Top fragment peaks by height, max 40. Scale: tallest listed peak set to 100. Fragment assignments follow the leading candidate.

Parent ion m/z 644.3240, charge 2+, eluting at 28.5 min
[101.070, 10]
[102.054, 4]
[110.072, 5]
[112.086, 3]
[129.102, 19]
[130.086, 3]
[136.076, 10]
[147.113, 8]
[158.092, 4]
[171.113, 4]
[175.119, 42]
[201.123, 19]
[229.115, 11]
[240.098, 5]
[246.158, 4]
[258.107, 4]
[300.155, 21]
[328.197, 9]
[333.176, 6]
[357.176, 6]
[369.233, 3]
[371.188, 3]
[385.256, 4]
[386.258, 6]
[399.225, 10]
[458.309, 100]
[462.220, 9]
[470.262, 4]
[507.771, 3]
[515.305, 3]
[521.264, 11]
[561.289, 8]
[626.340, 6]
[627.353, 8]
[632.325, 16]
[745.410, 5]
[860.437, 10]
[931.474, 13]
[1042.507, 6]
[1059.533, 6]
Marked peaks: 147.113 y1; 333.176 y3; 462.220 y4; 561.289 y5; 632.325 y6; 745.410 y7; 860.437 y8; 931.474 y9; 1059.533 y10; 357.176 b3; 129.102 y1-H2O; 130.086 y1-NH3; 1042.507 y10-NH3; 521.264 y10-H2O++; 201.123 a2; 300.155 int. ADI; 399.225 int. DIAV; 101.070 Imm-Q; 102.054 Imm-E
Interpretation: VEQADIAVEGEK
Confidence in the match: 0.99
Theoretical neutral mass: 1286.6354 Da
Precursor error: -1.5 ppm

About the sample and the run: Origin (species): Moorella thermoacetica ATCC 39073. The sample: strain: ATCC 39073; material: spores; treatment: sporulation at 55 °C; medium: meat liver agar; extract: total spore protein extract. Protein cleavage by trypsin. Mass spectrometer Exactive Plus, fragmentation HCD.